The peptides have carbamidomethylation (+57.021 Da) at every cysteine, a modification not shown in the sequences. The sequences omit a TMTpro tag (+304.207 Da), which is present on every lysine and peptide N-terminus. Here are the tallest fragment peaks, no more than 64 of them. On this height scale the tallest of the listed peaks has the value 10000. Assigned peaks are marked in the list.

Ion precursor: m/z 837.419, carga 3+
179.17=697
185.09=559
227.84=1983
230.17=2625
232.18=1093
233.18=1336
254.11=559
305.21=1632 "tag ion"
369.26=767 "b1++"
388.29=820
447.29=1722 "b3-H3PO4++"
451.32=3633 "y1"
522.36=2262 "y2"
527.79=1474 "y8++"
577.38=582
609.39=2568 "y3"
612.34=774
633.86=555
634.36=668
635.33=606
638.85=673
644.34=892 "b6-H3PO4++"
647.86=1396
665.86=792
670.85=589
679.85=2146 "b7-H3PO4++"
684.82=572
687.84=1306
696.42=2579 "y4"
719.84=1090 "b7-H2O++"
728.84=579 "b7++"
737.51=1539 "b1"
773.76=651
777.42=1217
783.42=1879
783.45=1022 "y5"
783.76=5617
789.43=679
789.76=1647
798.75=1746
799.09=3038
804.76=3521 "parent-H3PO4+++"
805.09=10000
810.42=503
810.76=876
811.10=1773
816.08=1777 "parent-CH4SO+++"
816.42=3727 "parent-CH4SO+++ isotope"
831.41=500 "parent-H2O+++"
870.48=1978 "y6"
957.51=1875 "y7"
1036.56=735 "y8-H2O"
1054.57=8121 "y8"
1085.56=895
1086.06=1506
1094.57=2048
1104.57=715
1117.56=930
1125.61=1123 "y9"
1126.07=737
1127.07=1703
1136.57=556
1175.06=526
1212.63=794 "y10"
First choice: KSS[Phospho]M[Oxidation]CSAPSSSSSAK
Confidence in the match: moderate
Other candidates: KS[Phospho]SM[Oxidation]CSAPSSSSSAK (very weak)
The doubt is over which residue is modified.
From protein: Protein MTSS 2 (MTSS2, Q765P7)

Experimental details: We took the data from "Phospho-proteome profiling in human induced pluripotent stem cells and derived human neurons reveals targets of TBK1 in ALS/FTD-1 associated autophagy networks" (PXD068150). The analysed material came from Homo sapiens. Conditions of this sample: method: TMTpro 18-plex, Orbitrap HCD MS2. The digesting enzyme was trypsin. Precursor fragmentation: HCD.